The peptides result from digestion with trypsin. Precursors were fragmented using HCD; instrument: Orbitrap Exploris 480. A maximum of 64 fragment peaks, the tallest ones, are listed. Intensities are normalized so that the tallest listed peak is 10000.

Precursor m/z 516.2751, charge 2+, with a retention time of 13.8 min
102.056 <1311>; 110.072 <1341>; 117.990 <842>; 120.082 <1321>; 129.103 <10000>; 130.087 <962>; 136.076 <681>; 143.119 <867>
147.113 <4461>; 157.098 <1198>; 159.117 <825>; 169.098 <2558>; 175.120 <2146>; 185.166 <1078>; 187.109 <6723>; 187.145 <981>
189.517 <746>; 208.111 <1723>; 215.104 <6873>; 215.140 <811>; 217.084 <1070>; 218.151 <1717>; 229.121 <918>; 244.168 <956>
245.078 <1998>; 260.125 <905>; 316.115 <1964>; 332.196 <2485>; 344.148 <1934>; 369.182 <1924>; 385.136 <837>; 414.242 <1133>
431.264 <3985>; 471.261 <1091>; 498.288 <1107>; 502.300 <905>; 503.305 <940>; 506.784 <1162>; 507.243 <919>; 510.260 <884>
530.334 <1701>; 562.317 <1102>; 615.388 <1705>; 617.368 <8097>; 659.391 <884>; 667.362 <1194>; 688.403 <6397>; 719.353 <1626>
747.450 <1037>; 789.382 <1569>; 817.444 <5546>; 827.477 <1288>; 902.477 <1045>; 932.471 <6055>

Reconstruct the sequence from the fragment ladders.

The precursor at m/z 516.2751 with charge 2+ has a neutral mass of 1030.536 Da.

For the y series, read from the C-terminus and start from water plus a proton (19.018):
y1 147.113: +128.095 = K
y2 218.151: +71.038 = A
y3 332.196: +114.045 = N
y4 431.264: +99.068 = V
y5 530.334: +99.070 = V
y6 617.368: +87.034 = S
y7 688.403: +71.035 = A
y8 817.444: +129.041 = E
y9 932.471: +115.027 = D
Remaining mass between the last y ion and MH+: 99.07 = V

b fragments, read from the N-terminus, starting with one proton (1.007):
b2 215.104: +214.097 = a gap, perhaps D + V
b3 344.148: +129.044 = E

The peptide matched here is VDEASVVNAK; its mass is calculated as 1030.529 Da.

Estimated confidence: almost certain
Marked peaks:
m/z 129.103: y(1)-H2O
m/z 617.368: y(6)
m/z 215.104: b(2)
m/z 187.109: a(2)
m/z 688.403: y(7)
m/z 932.471: y(9)
m/z 817.444: y(8)
m/z 147.113: y(1)
m/z 431.264: y(4)
m/z 332.196: y(3)
m/z 245.078: DE internal
m/z 316.115: DEA internal
m/z 344.148: b(3)
m/z 218.151: y(2)
m/z 530.334: y(5)
m/z 102.056: imm E
m/z 414.242: y(4)-NH3
m/z 217.084: DE-CO internal
m/z 130.087: y(1)-NH3